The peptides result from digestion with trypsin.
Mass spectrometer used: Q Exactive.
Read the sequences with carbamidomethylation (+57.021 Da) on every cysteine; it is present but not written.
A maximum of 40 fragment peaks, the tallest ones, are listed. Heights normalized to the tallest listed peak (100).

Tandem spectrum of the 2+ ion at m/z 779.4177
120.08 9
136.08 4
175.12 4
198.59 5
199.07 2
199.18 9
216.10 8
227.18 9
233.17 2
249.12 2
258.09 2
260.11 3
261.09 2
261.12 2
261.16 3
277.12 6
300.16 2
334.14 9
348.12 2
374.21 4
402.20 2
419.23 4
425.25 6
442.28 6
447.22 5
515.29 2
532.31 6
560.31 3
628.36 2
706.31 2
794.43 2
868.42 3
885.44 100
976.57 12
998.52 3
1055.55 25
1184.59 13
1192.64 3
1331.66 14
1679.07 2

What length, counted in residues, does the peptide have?
A total of 13 residues.

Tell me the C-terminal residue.
Arginine, symbol R.

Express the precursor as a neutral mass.
By the relation M = (m/z − 1.00728) × 2, M is 1556.821 Da.

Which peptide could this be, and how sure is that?
1. ILFEGIPCWPGLR	99%

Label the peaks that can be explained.
y7	885.44
y9	1055.55
y11	1331.66
y10	1184.59
b2	227.18
imm(F)	120.08
int(FEG)	334.14
a2	199.18
y4	442.28
int(FE)	277.12
y4-NH3	425.25
a5	532.31
int(LFEG)	447.22
y1	175.12
y8	998.52
int(LF)	261.16
b5	560.31
y7-NH3	868.42
int(PC)	258.09
int(LF-CO)	233.17
y5	628.36
int(FE-CO)	249.12
int(EGI)	300.16

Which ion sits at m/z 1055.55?
The identity of the m/z 1055.55 peak is y9: the last 9 residues (GIPCWPGLR), charge 1+.

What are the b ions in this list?
b2 and b5.